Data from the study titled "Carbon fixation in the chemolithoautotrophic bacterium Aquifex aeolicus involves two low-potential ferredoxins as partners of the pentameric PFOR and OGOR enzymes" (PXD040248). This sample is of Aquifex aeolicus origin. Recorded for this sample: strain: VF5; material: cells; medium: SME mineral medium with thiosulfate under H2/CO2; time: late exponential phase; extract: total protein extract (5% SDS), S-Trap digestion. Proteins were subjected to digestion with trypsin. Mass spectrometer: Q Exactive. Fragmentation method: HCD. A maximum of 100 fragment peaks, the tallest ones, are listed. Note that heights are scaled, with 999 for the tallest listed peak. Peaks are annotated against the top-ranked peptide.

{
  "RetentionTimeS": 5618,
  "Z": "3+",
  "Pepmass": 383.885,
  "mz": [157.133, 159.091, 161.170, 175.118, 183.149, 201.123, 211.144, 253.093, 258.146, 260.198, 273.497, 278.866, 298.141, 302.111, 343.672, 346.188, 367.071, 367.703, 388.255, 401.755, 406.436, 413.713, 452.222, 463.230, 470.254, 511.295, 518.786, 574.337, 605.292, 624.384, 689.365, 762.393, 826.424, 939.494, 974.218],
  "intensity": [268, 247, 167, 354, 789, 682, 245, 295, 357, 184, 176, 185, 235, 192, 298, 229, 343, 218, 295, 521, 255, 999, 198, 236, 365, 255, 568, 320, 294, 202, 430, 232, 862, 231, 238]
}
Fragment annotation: 413.71 (y6²⁺) | 826.42 (y6) | 183.15 (a2) | 518.79 (y8²⁺) | 689.37 (y5) | 470.25 (y7²⁺) | 258.15 (y2-NH3) | 574.34 (y4) | 253.09 (internal-HD) | 388.26 (y3) | 159.09 (immonium W) | 211.14 (b2) | 463.23 (internal-PLHD) | 762.39 (b6) | 939.49 (y7) | 346.19 (y8³⁺) | 302.11 (internal-DW)
Best hit: LPLHDWLQK
Reliability: confident
Chemical formula: C55H84N14O13
Source protein: 5-methylthioadenosine/S-adenosylhomocysteine deaminase (mtaD, O66851)
Protein positions: 74-82
Protein's organism: Aquifex aeolicus
Termini: one end was not made by the enzyme
Stretches of unproven order: L7-K9